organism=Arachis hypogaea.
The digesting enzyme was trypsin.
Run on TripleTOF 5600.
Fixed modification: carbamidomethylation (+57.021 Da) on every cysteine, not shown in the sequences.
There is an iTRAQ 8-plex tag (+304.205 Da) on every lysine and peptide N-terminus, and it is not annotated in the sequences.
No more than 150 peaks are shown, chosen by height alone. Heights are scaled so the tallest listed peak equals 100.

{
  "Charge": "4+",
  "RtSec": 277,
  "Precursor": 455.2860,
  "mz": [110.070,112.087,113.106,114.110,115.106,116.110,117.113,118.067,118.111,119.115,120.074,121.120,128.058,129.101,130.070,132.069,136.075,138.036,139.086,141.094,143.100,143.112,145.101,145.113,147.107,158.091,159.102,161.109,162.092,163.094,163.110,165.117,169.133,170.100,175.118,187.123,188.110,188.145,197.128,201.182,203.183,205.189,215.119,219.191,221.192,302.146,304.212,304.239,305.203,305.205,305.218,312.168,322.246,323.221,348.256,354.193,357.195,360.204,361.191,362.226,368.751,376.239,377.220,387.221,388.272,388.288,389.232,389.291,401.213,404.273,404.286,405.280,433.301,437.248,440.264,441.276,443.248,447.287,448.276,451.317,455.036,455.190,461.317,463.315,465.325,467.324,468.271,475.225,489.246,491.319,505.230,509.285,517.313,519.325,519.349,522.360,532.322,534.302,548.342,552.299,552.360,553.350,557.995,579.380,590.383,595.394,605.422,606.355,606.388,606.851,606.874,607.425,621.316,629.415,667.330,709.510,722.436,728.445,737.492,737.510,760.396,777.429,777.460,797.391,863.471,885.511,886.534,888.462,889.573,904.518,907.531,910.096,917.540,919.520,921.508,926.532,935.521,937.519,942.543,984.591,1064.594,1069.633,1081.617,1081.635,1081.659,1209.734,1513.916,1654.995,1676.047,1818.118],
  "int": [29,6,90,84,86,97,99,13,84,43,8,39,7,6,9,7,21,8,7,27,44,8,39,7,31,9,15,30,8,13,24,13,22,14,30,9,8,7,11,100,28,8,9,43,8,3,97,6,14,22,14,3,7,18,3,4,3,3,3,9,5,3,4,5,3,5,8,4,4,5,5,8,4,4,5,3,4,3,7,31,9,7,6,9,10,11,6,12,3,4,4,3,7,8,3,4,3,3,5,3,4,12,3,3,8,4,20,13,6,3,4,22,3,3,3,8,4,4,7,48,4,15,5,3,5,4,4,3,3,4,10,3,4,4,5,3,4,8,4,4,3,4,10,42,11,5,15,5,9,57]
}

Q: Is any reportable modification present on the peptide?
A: No modification to report.

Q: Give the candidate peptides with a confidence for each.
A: KPVYDKR
Match probability: 90%

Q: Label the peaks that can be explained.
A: 112.087 (immonium R-NH3), 113.106 (reporter ion), 114.110 (reporter ion), 115.106 (reporter ion), 116.110 (reporter ion), 117.113 (reporter ion), 118.111 (reporter ion), 119.115 (reporter ion), 121.120 (reporter ion), 136.075 (immonium Y), 158.091 (y1-NH3), 175.118 (y1), 304.212 (y2++), 467.324 (b3++), 532.322 (y6-H2O++), 590.383 (y2-NH3), 606.355 (b5++), 606.851 (b5++ 13C), 607.425 (y2), 709.510 (a1), 722.436 (y3), 737.510 (b1), 885.511 (y4), 984.591 (y5), 1064.594 (y6-NH3), 1081.635 (y6)